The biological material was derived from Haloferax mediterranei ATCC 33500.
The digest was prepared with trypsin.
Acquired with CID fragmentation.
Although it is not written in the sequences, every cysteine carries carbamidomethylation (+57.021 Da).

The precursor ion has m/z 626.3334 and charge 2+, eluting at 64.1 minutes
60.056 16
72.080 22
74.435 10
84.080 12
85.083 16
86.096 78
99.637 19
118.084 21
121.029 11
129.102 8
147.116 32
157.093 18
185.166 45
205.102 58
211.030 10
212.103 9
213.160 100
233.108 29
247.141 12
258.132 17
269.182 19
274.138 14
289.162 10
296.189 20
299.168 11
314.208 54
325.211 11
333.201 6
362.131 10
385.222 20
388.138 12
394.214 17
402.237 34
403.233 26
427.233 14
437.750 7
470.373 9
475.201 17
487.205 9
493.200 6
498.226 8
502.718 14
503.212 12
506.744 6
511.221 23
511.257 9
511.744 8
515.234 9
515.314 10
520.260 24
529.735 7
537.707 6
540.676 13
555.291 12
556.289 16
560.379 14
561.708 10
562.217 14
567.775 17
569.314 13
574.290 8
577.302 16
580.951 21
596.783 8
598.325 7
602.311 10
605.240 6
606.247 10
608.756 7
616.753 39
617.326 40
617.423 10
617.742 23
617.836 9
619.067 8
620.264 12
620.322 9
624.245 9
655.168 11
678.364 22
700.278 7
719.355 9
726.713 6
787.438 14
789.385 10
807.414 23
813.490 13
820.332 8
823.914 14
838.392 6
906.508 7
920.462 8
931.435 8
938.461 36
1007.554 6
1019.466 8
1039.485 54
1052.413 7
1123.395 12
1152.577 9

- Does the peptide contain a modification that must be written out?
  No modification to report.

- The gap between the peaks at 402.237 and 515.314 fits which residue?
  That is a gap of 113.077, so it matches leucine or isoleucine (L/I) (residue mass 113.084).

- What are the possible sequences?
  VLTMEYLPGTK (near certain, 99%)

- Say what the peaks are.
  {"imm V": 72.08, "imm K-NH3": 84.08, "imm L/I": 86.10, "y1-H2O": 129.10, "a2": 185.17, "b2": 213.16, "b3": 314.21, "y4": 402.24, "b4-H2O": 427.23, "y9-H2O 2+": 511.26, "y9-NH3 2+": 511.74, "y5": 515.31, "y9 2+": 520.26, "b5-H2O": 556.29, "b5": 574.29, "parent-H2O 2+": 617.33, "b6-H2O": 719.36, "y7": 807.41, "y8-H2O": 920.46, "y8": 938.46, "y10": 1152.58}

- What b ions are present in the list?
  b2, b3 and b5.

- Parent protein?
  AarF/ABC1/UbiB kinase family protein (ubiB, I3R6Y9), residues 234 to 244.

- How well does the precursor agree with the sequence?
  m/z calculated: 626.3363. Resulting error: -4.6 ppm.

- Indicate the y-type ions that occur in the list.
  y4, y5, y7, y8, y9 and y10.